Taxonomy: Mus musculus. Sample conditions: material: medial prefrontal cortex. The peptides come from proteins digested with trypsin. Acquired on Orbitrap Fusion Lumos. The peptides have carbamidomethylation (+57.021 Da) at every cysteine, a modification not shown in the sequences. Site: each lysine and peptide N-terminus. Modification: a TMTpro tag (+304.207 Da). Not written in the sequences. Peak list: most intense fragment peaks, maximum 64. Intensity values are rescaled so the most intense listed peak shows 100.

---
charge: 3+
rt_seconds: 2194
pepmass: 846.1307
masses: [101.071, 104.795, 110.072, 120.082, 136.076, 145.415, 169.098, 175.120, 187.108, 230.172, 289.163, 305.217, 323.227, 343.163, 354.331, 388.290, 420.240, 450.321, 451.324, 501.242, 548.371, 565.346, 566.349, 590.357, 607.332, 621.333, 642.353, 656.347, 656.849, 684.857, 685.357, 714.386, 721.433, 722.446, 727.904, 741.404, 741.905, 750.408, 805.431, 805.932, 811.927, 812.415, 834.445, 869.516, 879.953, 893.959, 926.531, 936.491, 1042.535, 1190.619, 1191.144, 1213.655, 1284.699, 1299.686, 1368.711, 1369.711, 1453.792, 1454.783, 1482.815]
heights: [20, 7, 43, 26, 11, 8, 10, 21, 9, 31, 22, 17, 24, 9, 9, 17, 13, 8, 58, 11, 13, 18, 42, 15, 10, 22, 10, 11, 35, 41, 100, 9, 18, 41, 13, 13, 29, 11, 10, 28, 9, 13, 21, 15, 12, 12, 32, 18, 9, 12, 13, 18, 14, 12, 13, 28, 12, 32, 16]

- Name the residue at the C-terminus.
  Lysine, K.

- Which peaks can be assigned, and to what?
  451.324 -> y1+ +K | 566.349 -> y2+ +D | 722.446 -> y4+ +GV | 869.516 -> y5+ +F | 926.531 -> y6+ +G | 590.357 -> b2+ +ER | 1042.535 -> b6+ | 621.333 -> b9++ +GAA | 656.849 -> b10++ +A | 1369.711 -> b11+ +G | 685.357 -> b11++ | 1482.815 -> b12+ +L | 741.905 -> b12++ | 805.932 -> b13++ +Q | 834.445 -> b14++ +G | 936.491 -> b16++ +FG | 101.071 -> immonium Q | 120.082 -> immonium F | 305.217 -> whole tag

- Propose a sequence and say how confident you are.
  ERPPEEGAAAGLQGFGVDK
Match confidence: almost certain
Not ruled out: nothing close